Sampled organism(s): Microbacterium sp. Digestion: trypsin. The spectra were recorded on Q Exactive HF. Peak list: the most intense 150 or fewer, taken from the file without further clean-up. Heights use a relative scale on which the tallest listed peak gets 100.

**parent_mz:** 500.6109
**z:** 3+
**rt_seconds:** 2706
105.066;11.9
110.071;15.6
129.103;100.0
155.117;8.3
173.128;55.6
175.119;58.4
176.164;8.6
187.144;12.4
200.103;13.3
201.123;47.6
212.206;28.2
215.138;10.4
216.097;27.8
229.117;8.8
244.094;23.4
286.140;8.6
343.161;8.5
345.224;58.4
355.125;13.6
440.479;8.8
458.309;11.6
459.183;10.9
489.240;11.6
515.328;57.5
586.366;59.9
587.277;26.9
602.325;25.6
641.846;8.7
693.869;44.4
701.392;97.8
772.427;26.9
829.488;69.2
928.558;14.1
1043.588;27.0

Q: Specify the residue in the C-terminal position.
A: Arginine (R)

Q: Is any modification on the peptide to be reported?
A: None.

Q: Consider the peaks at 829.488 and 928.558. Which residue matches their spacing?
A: Subtraction gives 99.070, which matches the residue mass of valine (V) (99.068).

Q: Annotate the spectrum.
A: y(1) +R at 175.119, y(3) +AV at 345.224, y(4) +I at 458.309, y(5) +G at 515.328, y(6) +A at 586.366, y(7) +D at 701.392, y(8) +K at 829.488, y(9) +V at 928.558, y(10) +D at 1043.588, y(13)(2+) +SQQ at 693.869, b(2) +LS at 201.123, y(12)-17(2+) at 641.846, a(2) at 173.128, SQ internal at 216.097, QD internal at 244.094, QDV internal at 343.161, SQQD internal at 459.183

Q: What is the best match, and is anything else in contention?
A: LSQQDVKDAGIAVR, 0.99
Probable second peptide in the scan: VEGLIGDAAR/2 at m/z 500.77, with b(2) at 229.117, b(3) at 286.140, y(5) at 489.240, y(6) at 602.325, y(8) at 772.427